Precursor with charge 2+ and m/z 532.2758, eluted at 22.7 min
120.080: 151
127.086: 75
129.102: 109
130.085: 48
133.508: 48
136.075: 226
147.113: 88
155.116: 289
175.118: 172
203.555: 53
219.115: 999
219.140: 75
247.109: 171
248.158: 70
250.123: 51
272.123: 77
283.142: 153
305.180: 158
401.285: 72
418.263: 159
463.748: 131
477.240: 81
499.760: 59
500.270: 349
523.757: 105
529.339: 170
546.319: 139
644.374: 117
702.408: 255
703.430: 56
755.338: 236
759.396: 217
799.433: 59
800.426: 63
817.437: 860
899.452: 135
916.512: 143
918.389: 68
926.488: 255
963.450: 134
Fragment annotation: 129.102 [y1-H2O] | 130.085 [y1-NH3] | 147.113 [y1] | 219.115 [a2] | 247.109 [b2] | 248.158 [y2] | 272.123 [int(VDG)] | 305.180 [y3] | 418.263 [y4] | 500.270 [precursor-CH4SO++] | 523.757 [precursor-NH3++] | 546.319 [y5] | 702.408 [y7] | 799.433 [y8-H2O] | 817.437 [y8] | 916.512 [y9]
ID: M(+15.99)VDGVQLGTK
ID confidence: near certain
Alternative assignments: n/a
Modified residues: oxidation on M1 | Matched intensity: 55% | Cleavages seen: 8 of 9 | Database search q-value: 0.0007 | Protein match: Thioredoxin domain-containing protein (prdx-6, Q8MXT1) | Protein positions: 161-170 | Order not fixed by the main ion series: G4-V5

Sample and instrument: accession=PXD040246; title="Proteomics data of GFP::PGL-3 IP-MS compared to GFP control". Sampled organism(s): Caenorhabditis elegans. Sample conditions: material: embryos; treatment: heat stress (26 °C); extract: GFP-Trap immunoprecipitation. Proteolytic enzyme: trypsin. Instrument: Orbitrap Exploris 480 (fragmentation by HCD).